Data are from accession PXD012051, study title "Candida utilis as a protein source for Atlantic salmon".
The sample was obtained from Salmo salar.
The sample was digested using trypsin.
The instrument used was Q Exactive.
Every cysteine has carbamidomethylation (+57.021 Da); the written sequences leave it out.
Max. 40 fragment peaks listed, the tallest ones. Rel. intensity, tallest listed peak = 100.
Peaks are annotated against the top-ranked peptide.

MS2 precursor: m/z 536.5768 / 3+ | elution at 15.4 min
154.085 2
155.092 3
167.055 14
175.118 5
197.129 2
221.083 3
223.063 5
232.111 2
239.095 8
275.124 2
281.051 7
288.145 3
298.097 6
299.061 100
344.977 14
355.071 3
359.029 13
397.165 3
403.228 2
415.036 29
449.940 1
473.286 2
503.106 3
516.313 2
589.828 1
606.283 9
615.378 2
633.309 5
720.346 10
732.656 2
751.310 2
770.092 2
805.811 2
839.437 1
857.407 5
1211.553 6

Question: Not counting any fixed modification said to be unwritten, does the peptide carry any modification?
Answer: No.

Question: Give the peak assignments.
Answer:
175.118,y1
298.097,b2
397.165,b3
473.286,y4
606.283,y11++
633.309,y5
720.346,y6
751.310,b7
857.407,y7
1211.553,y11

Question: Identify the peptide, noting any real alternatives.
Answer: HCVPEGAHSCGQIR
Confidence: 99%
Alternative assignments: none found

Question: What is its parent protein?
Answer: Vitamin K-dependent protein C (proc, A0A1S3LUK3), residues 164 to 177.

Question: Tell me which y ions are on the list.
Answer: y1, y4, y5, y6, y7 and y11.

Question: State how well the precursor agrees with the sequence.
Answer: Referenced to the computed m/z of 536.5770, the error is -0.4 ppm.